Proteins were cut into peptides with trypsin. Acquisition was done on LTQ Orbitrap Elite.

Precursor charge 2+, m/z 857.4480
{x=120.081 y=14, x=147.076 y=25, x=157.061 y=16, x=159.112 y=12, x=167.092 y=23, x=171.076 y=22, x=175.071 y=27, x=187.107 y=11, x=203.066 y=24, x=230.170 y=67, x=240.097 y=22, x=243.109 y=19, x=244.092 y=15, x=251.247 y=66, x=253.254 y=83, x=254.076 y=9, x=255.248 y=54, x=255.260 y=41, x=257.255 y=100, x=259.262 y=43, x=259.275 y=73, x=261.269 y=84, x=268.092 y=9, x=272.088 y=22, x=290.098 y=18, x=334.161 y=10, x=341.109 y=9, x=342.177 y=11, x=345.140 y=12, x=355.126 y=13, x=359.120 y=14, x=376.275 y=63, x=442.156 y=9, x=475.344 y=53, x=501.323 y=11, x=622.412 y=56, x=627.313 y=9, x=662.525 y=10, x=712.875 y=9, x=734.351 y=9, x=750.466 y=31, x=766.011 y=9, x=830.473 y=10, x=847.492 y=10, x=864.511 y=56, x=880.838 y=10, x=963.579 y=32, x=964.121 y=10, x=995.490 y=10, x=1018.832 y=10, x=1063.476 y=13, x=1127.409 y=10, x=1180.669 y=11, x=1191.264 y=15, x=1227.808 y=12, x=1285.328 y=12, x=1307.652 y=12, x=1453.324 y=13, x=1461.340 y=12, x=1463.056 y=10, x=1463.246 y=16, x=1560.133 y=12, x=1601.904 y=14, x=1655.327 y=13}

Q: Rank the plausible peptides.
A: SSSDSTSVVNQFVK(tmt) (confidence 99%)

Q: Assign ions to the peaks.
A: immonium F at 120.081, a2+ at 147.076, b2-H2O+ at 157.061, b2+ at 175.071, tag ion at 230.170, b3-H2O+ at 244.092, int SSD-H2O at 272.088, int SSD at 290.098, int VNQ at 342.177, b4-H2O+ at 359.120, y1+ at 376.275, y2+ at 475.344, y3+ at 622.412, y4+ at 750.466, y5-NH3+ at 847.492, y5+ at 864.511, y6+ at 963.579